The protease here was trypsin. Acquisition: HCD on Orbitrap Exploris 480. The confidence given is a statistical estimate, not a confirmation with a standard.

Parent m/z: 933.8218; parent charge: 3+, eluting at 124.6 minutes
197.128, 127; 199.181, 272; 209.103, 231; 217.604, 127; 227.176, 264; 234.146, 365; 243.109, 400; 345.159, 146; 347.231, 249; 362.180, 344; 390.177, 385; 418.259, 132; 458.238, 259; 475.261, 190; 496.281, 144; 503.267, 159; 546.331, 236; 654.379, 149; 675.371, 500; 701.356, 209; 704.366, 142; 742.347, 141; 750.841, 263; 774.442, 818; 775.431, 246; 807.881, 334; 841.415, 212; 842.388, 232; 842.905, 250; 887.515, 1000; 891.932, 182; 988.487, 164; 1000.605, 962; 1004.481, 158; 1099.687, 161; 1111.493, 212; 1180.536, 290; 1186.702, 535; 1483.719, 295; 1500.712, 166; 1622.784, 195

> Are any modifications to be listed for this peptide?
Yes. The peptide carries the following: oxidation on M10.

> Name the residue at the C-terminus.
K (lysine).

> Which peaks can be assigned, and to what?
| m/z | ion |
|---|---|
| 234.15 | y2 |
| 347.23 | y3 |
| 418.26 | y4 |
| 546.33 | y5 |
| 675.37 | y6 |
| 774.44 | y7 |
| 887.52 | y8 |
| 1000.61 | y9 |
| 1099.69 | y10 |
| 1186.70 | y11 |
| 243.11 | b3 |
| 390.18 | b4 |
| 503.27 | b5 |
| 750.84 | b14^2 |
| 842.39 | b16-17^2 |
| 891.93 | b17-17^2 |
| 199.18 | internal LL-28 |
| 227.18 | internal LL |

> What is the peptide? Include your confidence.
AGNFIGWLHM(+15.99)DGANLSVLLVEQALSK - 0.99